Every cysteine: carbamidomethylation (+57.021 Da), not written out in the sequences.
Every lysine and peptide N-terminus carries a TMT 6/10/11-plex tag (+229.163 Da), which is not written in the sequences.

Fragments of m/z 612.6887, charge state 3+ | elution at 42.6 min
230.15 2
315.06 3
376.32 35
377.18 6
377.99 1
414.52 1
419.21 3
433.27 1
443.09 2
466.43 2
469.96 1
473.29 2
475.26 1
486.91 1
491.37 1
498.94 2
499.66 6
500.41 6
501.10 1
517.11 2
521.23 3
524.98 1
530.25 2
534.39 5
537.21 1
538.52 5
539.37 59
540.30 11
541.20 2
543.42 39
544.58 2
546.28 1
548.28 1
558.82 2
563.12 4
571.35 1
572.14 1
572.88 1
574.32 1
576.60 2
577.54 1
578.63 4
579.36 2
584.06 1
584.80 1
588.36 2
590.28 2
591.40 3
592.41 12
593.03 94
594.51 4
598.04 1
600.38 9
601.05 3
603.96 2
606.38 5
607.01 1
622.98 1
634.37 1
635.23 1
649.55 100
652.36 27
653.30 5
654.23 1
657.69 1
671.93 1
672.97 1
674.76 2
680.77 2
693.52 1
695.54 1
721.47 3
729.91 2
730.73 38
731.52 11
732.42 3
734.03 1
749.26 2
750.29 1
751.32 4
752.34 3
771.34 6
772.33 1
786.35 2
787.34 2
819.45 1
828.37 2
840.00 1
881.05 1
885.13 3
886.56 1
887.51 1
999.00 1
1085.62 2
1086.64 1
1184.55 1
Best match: AEELVGQEVLYK
Certainty: high
Could also be: none close
PTMs: only the fixed ones
Chemical formula: C78[13C]8H140N16[15N]2O25
Precursor mass error: -0.2 ppm
Intensity explained: 71%
From protein: Phospholipase A and acyltransferase 3 (PLAAT3, P53816)
Protein's organism: Homo sapiens
Order taken from the database: A1-V5, G6-E8
Ion assignments: 376.32: y1; 539.37: y2; 652.36: y3; 751.32: y4; 771.34: b5; 1085.62: b8; 543.42: b8²⁺; 593.03: b9²⁺; 649.55: b10²⁺; 730.73: b11²⁺; 521.23: y2-H2O; 534.39: b8-H2O²⁺; 377.18: y1 13C; 540.30: y2 13C; 653.30: y3 13C; 772.33: b5 13C; 1086.64: b8 13C

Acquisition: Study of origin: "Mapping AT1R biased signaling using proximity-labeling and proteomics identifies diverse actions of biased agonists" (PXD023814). Sample source (organism): Homo sapiens. The study maps proteins near the angiotensin II type 1 receptor (AT1R) after stimulation with six ligands of different bias (full agonist, partial agonist, G protein-biased and beta-arrestin-biased agonists) at 90 s, 10 min and 60 min, using APEX peroxidase proximity labeling in receptor-overexpressing cells. Biotinylated proteins were enriched and quantified by multiplexed TMT proteomics, with four independent experiments per time point. Experimental condition: material: cells (streptavidin-enriched proximity-labeled proteins); genotype: doxycycline-inducible AT1R-APEX overexpression; extract: biotin-streptavidin enrichment; method: TMT multiplexed labeling, Orbitrap. Peptides were generated by digestion with trypsin. Peptide fragmentation: CID. Fragment tolerance: 0.5 m/z.